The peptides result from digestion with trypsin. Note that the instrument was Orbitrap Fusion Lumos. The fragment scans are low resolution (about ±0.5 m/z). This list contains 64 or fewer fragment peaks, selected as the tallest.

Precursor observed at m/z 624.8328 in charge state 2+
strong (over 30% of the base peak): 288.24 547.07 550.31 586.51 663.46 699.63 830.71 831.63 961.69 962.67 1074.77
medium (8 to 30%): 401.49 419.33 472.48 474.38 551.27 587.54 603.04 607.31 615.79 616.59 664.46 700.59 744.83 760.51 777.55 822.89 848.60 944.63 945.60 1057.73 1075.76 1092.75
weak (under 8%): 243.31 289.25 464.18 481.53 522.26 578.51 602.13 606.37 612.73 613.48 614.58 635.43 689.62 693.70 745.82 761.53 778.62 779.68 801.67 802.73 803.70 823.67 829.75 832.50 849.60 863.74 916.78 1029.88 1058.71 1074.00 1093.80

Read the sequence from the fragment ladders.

The precursor appears at m/z 624.8328 with charge 2+; its neutral mass is 1247.651 Da.

Reading the y ions from the C-terminus, with water plus a proton (19.018) as the start:
y? 401.49: +382.47 = a gap that this step does not resolve
y? 472.48: +70.99 = A
y? 586.51: +114.03 = N
y? 699.63: +113.12 = L/I
y? 830.71: +131.08 = M
y? 961.69: +130.98 = M
y? 1092.75: +131.06 = M
Spacing between the final y ion and MH+: 155.91 = a gap that fits R, or G + V (order open)

We read the b series from the N-terminus, starting from a proton (1.007):
b? 419.33: +418.32 = a gap that this step does not resolve
b? 550.31: +130.98 = M
b? 663.46: +113.15 = L/I
b? 777.55: +114.09 = N
b? 848.60: +71.05 = A
b? 1074.77: +226.17 = a gap that fits E + P, or L/I + L/I (order open)
Mass difference, last b ion to MH+ minus H2O: 155.88 = R

Putting the steps together: (155.91 Da)MMMLNA(226.17 Da)R. This is not a full sequence. I and L are not distinguished.

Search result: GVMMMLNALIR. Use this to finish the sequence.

GV weighs 156.090, for the gap of 155.91.
LI weighs 226.168, for the gap of 226.17.
Calculated mass 1247.655 Da; observed 1247.651 Da.

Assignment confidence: very high
What each peak is:
- 961.69: y8
- 547.07: y9^2
- 699.63: y6
- 830.71: y7
- 586.51: y5
- 288.24: b3 or y2
- 1074.77: b10
- 663.46: b6
- 962.67: y8 M+1
- 831.63: y7 M+1
- 550.31: b5
- 944.63: b9-NH3 or y8-NH3
- 1075.76: b10 M+1
- 615.79: precursor-H2O^2
- 700.59: y6 M+1
- 472.48: y4
- 401.49: y3
- 587.54: y5 M+1
- 848.60: b8
- 1057.73: b10-NH3
- 664.46: b6 M+1
- 760.51: b7-NH3
- 1092.75: y9
- 777.55: b7
- 419.33: b4
- 551.27: b5 M+1
- 761.53: b7-NH3 M+1
- 1093.80: y9 M+1
- 778.62: b7 M+1
- 849.60: b8 M+1
- 1058.71: b10-NH3 M+1
- 635.43: a6